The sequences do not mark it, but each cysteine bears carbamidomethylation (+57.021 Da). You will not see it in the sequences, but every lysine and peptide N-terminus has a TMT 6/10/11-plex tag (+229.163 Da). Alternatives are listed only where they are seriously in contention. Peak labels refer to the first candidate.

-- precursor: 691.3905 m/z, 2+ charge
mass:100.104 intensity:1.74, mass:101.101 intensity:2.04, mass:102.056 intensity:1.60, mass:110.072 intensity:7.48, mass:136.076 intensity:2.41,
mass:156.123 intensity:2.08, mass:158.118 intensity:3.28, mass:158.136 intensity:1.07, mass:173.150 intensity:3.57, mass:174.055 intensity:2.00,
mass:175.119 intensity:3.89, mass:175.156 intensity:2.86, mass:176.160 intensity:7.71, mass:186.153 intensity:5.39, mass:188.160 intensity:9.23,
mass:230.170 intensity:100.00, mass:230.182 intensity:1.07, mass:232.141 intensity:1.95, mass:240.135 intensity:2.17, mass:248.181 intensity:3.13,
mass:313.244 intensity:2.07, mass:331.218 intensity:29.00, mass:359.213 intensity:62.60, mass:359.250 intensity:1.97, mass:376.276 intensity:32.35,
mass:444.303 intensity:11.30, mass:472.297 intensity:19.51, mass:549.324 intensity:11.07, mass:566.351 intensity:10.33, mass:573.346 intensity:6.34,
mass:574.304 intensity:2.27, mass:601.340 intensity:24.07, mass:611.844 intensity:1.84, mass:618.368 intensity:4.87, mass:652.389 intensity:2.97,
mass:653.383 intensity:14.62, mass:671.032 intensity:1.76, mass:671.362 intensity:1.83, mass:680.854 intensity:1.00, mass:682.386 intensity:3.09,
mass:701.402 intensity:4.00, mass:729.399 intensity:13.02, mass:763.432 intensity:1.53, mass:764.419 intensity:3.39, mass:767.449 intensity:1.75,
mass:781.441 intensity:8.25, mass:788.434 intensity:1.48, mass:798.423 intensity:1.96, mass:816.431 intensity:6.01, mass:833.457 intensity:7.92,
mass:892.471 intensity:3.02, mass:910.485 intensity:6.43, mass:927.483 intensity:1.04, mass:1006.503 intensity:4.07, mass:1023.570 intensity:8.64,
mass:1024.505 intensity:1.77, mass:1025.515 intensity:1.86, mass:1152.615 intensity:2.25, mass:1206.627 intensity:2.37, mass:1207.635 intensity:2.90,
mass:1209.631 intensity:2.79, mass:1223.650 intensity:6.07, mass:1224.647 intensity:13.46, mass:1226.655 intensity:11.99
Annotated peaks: 376.276 = y1, 566.351 = y2, 653.383 = y3, 781.441 = y4, 910.485 = y5, 1023.570 = y6, 359.213 = b1, 472.297 = b2, 601.340 = b3, 729.399 = b4, 816.431 = b5, 1006.503 = b6, 359.250 = y1-NH3, 549.324 = y2-NH3, 763.432 = y4-H2O, 764.419 = y4-NH3, 892.471 = y5-H2O, 798.423 = b5-H2O, 331.218 = a1, 444.303 = a2, 573.346 = a3, 701.402 = a4, 788.434 = a5, 682.386 = p-H2O^2, 102.056 = Imm-E, 230.170 = tag ion
Candidate sequences:
  EIEQSW[Trp->Kynurenin]K (confidence 90%)
Modifications: oxidation to kynurenine on W6
Molecular formula: C56[13C]8H102N12[15N]2O19
Theoretical neutral mass: 1380.7655 Da
Precursor mass error: +0.7 ppm
From protein: Alpha-protein kinase 3 (Alpk3, Q924C5)
Residues: 195-201
Neutral mass: 1380.766 Da

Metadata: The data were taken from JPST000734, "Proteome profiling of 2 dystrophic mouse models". The biological source of the sample is Mus musculus. The sample: strain: C57BL/6 background; material: tibialis anterior muscle; health: mixed: healthy and Duchenne muscular dystrophy models; time: 80 weeks of age; multiplexed genotypes: wild type, mdx, mdx52 (3 mice each); fraction: IEF fraction 48. Proteins were cut into peptides with trypsin. These are HCD spectra acquired on Q Exactive.